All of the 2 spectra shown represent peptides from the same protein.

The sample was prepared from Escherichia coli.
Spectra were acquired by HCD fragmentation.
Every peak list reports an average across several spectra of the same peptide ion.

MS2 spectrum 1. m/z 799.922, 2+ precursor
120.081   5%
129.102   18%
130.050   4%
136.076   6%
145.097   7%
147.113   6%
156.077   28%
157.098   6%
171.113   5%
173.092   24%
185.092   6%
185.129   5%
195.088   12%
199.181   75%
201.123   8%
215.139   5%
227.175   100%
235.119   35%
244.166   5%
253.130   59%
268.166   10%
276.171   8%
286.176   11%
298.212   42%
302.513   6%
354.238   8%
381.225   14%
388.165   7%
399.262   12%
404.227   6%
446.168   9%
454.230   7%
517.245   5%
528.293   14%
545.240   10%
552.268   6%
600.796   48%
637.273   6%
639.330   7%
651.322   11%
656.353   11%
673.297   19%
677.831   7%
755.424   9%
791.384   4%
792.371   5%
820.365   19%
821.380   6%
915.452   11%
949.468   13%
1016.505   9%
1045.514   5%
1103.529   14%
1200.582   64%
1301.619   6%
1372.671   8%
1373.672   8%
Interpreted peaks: y1+ +H (156.08), y2+ +P (253.13), y3+ +K (381.23), y4+ +F (528.29), y5+ +Q (656.35), y6+ +V (755.42), y7+ +C[Carbamidomethyl] (915.45), y8+ +T (1016.51), y9+ +S (1103.53), y9++ (552.27), y10+ +P (1200.58), y10++ (600.80), y11+ +T (1301.62), y11++ (651.32), y12+ +A (1372.67), b2+ +LL (227.18), b3+ +A (298.21), b4+ +T (399.26), y2-H2O+ (235.12), y5-NH3+ (639.33), y12-H2O++ (677.83), a2+ (199.18), internal AT-CO (145.10), internal PS-CO (157.10), internal AT (173.09), internal PS (185.09), internal LA (185.13), internal LAT-H2O (268.17), internal FK (276.17), internal LAT (286.18), internal C[Carbamidomethyl]VQ (388.17), internal QFK (404.23), internal PSTC[Carbamidomethyl] (446.17), internal PSTC[Carbamidomethyl]V (545.24), internal PSTC[Carbamidomethyl]VQ (673.30), Imm-F (120.08), y12+ isotope (1373.67)
Proposed sequence: LLATPSTC[Carbamidomethyl]VQFKPH - high, 99%

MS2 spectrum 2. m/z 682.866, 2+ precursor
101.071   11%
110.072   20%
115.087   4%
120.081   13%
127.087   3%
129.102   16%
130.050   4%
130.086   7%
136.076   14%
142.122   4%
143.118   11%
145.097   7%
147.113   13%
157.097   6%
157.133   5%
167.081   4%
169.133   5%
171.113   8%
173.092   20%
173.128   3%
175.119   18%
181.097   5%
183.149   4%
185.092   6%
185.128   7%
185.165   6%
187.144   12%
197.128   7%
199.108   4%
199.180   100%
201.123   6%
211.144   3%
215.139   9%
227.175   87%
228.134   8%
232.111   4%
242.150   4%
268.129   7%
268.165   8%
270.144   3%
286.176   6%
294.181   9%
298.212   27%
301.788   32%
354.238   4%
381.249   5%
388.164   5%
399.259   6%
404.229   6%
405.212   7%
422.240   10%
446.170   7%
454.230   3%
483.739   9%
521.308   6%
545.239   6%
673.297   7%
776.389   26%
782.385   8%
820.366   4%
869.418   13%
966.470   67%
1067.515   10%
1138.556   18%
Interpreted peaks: y1+ +K (147.11), y2+ +F (294.18), y3+ +Q (422.24), y4+ +V (521.31), y6+ +TC[Carbamidomethyl] (782.39), y7+ +S (869.42), y8+ +P (966.47), y8++ (483.74), y9+ +T (1067.52), y10+ +A (1138.56), b2+ +LL (227.18), b3+ +A (298.21), b4+ +T (399.26), y1-H2O+ (129.10), y1-NH3+ (130.09), y3-H2O+ (404.23), y3-NH3+ (405.21), b4-H2O+ (381.25), a2+ (199.18), internal AT-CO (145.10), internal PS-CO (157.10), internal LA-CO (157.13), internal PS-H2O (167.08), internal TP-CO (171.11), internal AT (173.09), internal TP-H2O (181.10), internal PS (185.09), internal LA (185.13), internal TP (199.11), internal VQ (228.13), internal LAT-H2O (268.17), internal ATP (270.14), internal LAT (286.18), internal C[Carbamidomethyl]VQ (388.16), internal PSTC[Carbamidomethyl] (446.17), internal PSTC[Carbamidomethyl]V (545.24), internal PSTC[Carbamidomethyl]VQ (673.30), Imm-Q (101.07), Imm-F (120.08)
Proposed sequence: LLATPSTC[Carbamidomethyl]VQFK - high, 99%

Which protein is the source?
3',5'-cyclic adenosine monophosphate phosphodiesterase CpdA (cpdA, P0AEW4).

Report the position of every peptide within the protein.
LLATPSTCVQFK (217-228), LLATPSTCVQFKPH (217-230).

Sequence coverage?
Coverage: 14 of 275 residues, 5%.